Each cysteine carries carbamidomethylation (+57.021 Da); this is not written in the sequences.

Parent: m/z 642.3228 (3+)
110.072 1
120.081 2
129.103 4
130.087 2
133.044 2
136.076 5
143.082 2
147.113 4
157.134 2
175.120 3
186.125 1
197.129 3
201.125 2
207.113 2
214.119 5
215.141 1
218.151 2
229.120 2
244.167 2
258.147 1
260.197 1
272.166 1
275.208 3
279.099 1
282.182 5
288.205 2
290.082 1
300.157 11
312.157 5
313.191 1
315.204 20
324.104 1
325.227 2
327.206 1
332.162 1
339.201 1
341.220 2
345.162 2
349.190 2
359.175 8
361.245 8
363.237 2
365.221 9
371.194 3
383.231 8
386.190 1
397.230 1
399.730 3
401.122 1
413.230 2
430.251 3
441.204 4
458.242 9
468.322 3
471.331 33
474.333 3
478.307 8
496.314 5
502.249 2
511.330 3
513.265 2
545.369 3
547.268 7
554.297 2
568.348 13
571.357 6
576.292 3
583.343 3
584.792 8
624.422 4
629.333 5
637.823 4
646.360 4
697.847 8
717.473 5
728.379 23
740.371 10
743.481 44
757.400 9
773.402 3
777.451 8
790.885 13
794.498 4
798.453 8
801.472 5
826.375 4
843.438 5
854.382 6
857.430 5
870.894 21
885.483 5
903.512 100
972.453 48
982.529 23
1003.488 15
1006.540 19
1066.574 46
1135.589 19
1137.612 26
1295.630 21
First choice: IMNVIGEPVDECGPVPAK (99%)
Modifications: only the fixed ones
Precursor error: +1.6 ppm
Bonds covered: 11 of 17
Source protein: ATP synthase subunit beta (BN1205_072870, A0A0F7UVN4)
Location: 165-182
Precursor neutral mass: 1923.947 Da
Stretches of unproven order: I1-N3, I5-E7, P8-V9, P14-V15
What each peak is: 972.453 y9, 728.379 y7, 315.204 y3, 568.348 y6, 300.157 internal-IGE, 740.371 b7-NH3, 757.400 b7, 458.242 b4, 365.221 internal-PVPA, 359.175 b3, 584.792 y11^2+, 312.157 internal-PVD, 857.430 y8, 129.103 y1-H2O, 147.113 y1, 511.330 y5, 430.251 a4, 218.151 y2, 554.297 b5-NH3, 201.125 y2-NH3, 345.162 internal-MNV, 130.087 y1-NH3, 133.044 C(cam) immonium, 327.206 internal-NVI

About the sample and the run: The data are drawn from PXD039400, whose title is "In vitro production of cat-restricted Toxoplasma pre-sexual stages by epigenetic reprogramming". The study's record names Homo sapiens and Toxoplasma gondii RH. Experimental condition: strain: RH AP2XII-1 mAID / AP2XI-2 mAID; material: infected human foreskin fibroblast cells; genotype: AP2XII-1 and AP2XI-2 conditional double knockdown (auxin-inducible degron); treatment: indole-3-acetic acid (AP2 depletion); time: 48 h; medium: DMEM with 10% fetal bovine serum. Peptides were produced with trypsin as the protease. Spectrometer: Q Exactive HF.